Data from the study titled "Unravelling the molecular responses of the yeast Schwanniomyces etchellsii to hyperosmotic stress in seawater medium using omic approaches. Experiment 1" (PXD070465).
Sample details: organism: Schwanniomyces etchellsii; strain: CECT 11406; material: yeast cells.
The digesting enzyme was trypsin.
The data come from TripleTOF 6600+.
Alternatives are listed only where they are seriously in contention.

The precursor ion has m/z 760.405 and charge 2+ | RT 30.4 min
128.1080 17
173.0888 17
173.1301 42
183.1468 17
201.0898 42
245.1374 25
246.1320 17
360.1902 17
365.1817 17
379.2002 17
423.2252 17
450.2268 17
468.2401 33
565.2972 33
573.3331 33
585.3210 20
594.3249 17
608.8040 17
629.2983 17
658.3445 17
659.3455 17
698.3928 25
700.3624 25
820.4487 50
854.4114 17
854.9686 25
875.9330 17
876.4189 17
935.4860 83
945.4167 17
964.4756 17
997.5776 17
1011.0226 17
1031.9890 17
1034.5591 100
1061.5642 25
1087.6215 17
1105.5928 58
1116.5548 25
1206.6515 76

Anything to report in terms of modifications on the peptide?
None.

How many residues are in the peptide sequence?
The peptide is 15 residues long.

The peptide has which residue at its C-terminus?
K, lysine.

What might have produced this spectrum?
EALTAVDGVVSIMSK (0.99)

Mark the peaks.
173.0888 → a2+
201.0898 → b2+
365.1817 → y3+
468.2401 → y9++
565.2972 → y5+
585.3210 → b6+
700.3624 → b7+
820.4487 → y8+
935.4860 → y9+
1034.5591 → y10+
1105.5928 → y11+
1206.6515 → y12+